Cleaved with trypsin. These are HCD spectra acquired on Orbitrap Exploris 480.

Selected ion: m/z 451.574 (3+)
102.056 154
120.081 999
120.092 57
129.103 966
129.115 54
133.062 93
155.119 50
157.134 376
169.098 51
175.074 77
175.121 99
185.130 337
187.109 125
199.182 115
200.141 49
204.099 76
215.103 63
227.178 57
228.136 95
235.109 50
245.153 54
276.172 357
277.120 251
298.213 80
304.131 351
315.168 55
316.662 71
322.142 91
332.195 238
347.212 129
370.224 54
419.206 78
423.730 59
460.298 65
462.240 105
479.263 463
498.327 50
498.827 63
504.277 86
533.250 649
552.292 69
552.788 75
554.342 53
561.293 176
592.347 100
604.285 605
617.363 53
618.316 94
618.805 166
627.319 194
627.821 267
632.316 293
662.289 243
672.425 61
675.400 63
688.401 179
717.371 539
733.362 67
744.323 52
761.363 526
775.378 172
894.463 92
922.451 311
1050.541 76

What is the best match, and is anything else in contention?
#1 VNRFDELFKAN	0.99

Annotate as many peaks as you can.
133.06 -> y1, 204.10 -> y2, 332.20 -> y3, 479.26 -> y4, 592.35 -> y5, 627.32 -> y10^2, 370.22 -> b3, 632.32 -> b5, 316.66 -> b5^2, 761.36 -> b6, 315.17 -> y3-NH3, 462.24 -> y4-NH3, 561.29 -> y9-H2O^2, 618.32 -> y10-H2O^2, 618.81 -> y10-NH3^2, 733.36 -> a6, 347.21 -> internal FKA, 419.21 -> internal RFD, 533.25 -> internal NRFD, 102.06 -> E immonium, 120.08 -> F immonium, 129.12 -> R immonium, 627.82 -> y10^2+i

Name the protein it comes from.
Uncharacterized protein (DEACI_2096, A0A8S0WI72), residues 151 to 161.

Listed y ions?
y1, y2, y3, y4, y5 and y10.